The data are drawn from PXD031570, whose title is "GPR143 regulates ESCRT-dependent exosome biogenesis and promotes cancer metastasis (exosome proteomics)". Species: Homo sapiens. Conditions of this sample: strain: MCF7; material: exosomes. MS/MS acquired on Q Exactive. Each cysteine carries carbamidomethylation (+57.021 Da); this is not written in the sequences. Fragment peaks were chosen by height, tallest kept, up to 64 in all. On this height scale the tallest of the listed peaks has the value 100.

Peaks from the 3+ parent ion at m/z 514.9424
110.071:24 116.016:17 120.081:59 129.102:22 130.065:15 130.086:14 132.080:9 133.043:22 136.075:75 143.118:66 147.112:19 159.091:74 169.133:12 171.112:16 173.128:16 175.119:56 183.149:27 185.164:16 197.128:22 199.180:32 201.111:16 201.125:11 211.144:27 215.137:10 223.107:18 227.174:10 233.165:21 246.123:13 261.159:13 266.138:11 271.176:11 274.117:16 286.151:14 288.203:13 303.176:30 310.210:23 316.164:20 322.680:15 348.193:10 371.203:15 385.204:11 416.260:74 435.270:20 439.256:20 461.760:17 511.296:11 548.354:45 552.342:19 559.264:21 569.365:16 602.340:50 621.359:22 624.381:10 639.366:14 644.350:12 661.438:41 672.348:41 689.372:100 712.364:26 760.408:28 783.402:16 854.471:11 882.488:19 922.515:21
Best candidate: IPVLECAASWLQR
How sure: 99%
Modifications: only the fixed ones; Elemental formula: C69H111N19O19S; Monoisotopic mass: 1541.8024 Da; Precursor mass error: +1.9 ppm; Intensity explained: 41%; Protein match: Integrator complex subunit 15 (INTS15, Q96N11); Protein positions: 127-139; Taxon: Homo sapiens
Ion assignments: 133.043 [imm(C(cam))] | 159.091 [imm(W)] | 175.119 [y1+] | 183.149 [a2+] | 211.144 [b2+] | 286.151 [y2-NH3+] | 303.176 [y2+] | 310.210 [b3+] | 416.260 [y3+] | 439.256 [internal PVLE] | 552.342 [b5+] | 602.340 [y4+] | 672.348 [y5-NH3+] | 689.372 [y5+] | 712.364 [b6+] | 760.408 [y6+] | 783.402 [b7+]